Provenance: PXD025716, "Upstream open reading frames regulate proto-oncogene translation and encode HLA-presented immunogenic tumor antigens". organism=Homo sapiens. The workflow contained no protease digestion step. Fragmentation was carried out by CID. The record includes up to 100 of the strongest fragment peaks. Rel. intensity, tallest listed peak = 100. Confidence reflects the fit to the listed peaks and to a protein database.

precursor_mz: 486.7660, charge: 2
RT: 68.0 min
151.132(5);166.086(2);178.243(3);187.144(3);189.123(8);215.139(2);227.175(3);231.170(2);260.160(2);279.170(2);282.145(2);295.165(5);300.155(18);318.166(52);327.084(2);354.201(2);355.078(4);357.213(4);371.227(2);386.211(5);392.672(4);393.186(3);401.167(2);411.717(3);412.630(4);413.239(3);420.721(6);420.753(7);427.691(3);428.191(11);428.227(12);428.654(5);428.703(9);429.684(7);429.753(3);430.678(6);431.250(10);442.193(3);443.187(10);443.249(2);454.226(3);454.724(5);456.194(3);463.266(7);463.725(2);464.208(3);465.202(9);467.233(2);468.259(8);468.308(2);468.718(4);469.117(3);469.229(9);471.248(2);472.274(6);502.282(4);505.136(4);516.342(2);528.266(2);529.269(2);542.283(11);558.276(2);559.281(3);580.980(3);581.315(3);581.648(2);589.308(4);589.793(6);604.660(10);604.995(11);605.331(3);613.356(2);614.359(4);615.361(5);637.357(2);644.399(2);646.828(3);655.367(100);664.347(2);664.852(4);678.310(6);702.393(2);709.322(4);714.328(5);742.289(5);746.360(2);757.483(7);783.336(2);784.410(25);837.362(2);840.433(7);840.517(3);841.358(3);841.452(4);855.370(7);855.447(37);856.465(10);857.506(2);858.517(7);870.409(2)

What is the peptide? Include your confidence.
LLDEAIEAV (99%)

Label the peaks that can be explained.
- y(2), 189.123
- b(2), 227.175
- y(3)-H2O, 300.155
- y(3), 318.166
- y(4)-H2O, 413.239
- y(4), 431.250
- a(4), 443.249
- b(4), 471.248
- y(5), 502.282
- b(5), 542.283
- b(6)-H2O, 637.357
- b(6), 655.367
- y(7), 746.360
- b(7), 784.410
- b(8), 855.447

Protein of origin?
PHD and RING finger domain-containing protein 1 (PHRF1, Q9P1Y6), residues 308 to 316.